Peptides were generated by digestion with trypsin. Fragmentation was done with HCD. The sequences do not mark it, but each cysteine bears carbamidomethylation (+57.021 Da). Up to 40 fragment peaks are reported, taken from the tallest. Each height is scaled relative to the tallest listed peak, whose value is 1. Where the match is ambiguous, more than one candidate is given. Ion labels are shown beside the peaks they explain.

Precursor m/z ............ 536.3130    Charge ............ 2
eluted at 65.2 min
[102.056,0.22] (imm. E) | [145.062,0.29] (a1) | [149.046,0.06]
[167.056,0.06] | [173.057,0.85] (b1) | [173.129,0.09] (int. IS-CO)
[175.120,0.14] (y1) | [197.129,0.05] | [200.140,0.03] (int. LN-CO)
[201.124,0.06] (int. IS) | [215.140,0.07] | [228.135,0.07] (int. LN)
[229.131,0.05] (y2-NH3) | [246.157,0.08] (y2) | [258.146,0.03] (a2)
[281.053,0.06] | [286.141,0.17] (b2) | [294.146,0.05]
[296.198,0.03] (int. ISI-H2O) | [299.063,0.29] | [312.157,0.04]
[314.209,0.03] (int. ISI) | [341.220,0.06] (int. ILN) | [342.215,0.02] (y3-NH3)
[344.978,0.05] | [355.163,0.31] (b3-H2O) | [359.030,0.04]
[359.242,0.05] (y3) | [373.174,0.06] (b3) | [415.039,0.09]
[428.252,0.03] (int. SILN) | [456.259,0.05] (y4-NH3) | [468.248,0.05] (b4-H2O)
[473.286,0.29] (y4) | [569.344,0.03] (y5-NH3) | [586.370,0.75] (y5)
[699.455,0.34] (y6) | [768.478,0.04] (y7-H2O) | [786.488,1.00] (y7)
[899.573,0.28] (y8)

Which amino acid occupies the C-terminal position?
R (arginine).

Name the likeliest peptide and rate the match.
(carb)-EISILNIAR
Posterior probability: 99%

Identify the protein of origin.
Titin (TTN, Q8WZ42), residues 32222 to 32230.

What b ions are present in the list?
b1, b2 and b3.

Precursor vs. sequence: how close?
Compared with the calculated m/z (536.3115), the error amounts to +2.8 ppm.

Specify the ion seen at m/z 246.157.
Peak m/z 246.157 -> y2: the last 2 residues (AR), charge 1+.